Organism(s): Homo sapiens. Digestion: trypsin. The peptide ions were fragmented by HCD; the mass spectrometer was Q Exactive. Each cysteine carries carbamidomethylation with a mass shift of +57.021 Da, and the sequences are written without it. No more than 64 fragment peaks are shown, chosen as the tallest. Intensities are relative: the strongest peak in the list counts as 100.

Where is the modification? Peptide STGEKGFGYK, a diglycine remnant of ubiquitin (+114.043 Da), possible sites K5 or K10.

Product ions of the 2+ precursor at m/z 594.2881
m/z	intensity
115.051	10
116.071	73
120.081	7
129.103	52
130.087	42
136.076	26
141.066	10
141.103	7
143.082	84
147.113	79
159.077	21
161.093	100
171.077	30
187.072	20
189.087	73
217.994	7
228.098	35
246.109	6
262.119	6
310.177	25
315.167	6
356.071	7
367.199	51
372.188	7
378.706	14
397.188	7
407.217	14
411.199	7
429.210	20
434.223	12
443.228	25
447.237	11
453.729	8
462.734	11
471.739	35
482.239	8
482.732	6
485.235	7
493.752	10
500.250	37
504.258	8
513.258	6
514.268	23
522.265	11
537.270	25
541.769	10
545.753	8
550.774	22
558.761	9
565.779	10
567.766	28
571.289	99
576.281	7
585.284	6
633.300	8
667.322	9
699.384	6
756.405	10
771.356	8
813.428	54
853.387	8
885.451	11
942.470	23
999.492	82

y1 at 147.113, y3 at 367.199 and y5 at 571.289 will fit K5 but will not fit K10. K5 carries the modification: STGEK[GG]GFGYK.

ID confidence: secure
Annotation: y1 = 147.113; y2 = 310.177; y3 = 367.199; y4 = 514.268; y5 = 571.289; y6 = 813.428; y6 2+ = 407.217; y7 = 942.470; y7 2+ = 471.739; y8 = 999.492; y8 2+ = 500.250; y9 2+ = 550.774; b2 = 189.087; b3 = 246.109; b7 2+ = 411.199; y1-H2O = 129.103; y1-NH3 = 130.087; y7-H2O 2+ = 462.734; y9-H2O 2+ = 541.769; b2-H2O = 171.077; b3-H2O = 228.098; a2 = 161.093; parent-H2O 2+ = 585.284; internal TG-H2O = 141.066; internal TG = 159.077; internal GE = 187.072; internal GFG = 262.119; internal EK[GG] = 372.188; internal GEK[GG] = 429.210; internal K[GG]GF = 447.237; internal K[GG]GFG = 504.258; internal EK[GG]GF = 576.281; immonium F = 120.081; immonium Y = 136.076